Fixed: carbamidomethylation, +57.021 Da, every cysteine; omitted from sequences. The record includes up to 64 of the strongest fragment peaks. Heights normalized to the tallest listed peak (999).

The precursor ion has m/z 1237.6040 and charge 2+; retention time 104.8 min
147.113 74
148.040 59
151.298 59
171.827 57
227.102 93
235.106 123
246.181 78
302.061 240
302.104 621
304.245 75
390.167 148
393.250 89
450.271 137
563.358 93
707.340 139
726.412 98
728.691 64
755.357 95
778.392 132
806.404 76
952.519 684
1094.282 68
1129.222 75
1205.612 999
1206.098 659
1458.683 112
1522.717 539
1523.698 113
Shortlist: {"RVFIM[+15.9949]DNCEDIIPEYLGFVK": 0.90}
Mods: oxidation on M5
Intensity explained: 55%
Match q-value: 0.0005
Order not fixed by the main ion series: R1-D6, N7-I12, P13-E14
Interpreted peaks:
147.11,y1+
246.18,y2+
390.17,int(PEY)
393.25,y3+
450.27,y4+
563.36,y5+
707.34,int(PEYLGF)
726.41,y6+
778.39,b6+
952.52,y8+
1205.61,precursor-CH4SO++
1522.72,b12+

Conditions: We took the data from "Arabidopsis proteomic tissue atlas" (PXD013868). The sample under study is from Arabidopsis thaliana. Sample details: strain: Columbia-0; genotype: wild type. The protease used was trypsin. Acquired on Q Exactive HF with HCD.